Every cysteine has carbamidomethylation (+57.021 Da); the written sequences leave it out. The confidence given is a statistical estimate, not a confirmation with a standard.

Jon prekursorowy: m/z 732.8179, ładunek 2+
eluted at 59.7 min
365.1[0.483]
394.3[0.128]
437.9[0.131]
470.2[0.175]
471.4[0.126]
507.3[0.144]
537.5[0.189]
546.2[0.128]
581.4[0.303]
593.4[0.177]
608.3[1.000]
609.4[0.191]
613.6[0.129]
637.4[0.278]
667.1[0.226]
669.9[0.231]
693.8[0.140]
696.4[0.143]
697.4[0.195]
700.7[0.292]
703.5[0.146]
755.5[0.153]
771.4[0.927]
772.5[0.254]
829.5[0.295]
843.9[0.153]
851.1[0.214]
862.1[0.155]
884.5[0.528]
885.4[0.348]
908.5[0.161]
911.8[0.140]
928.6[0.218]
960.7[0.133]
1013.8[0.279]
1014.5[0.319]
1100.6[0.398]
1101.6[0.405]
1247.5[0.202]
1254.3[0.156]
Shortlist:
#1 CGFSELYSW(diox)QR: highly likely
Molecular formula: C64H89N17O21S; Error: +5.0 ppm; Matched intensity: 49%; Bond coverage: 6 of 10; Organism: Sus scrofa
Marked peaks: y4+ 608.3, y5+ 771.4, y6+ 884.5, y7+ 1013.8, y7++ 507.3, y8+ 1100.6, y9+ 1247.5, b3+ 365.1, b5+ 581.4, y4+ 13C 609.4, y5+ 13C 772.5, y6+ 13C 885.4

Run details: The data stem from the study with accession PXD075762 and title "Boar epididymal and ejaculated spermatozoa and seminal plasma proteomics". Source species: Sus scrofa domesticus. Sample conditions: strain: Pietrain; material: ejaculated spermatozoa; health: mature fertile; fraction: gel band 3; extract: SDS extraction, SDS-PAGE in-gel tryptic digest. The proteins were cleaved with trypsin. The instrument was LTQ Orbitrap Velos, and the fragmentation method was CID. Low-resolution MS/MS; allow 0.5 m/z on fragment masses.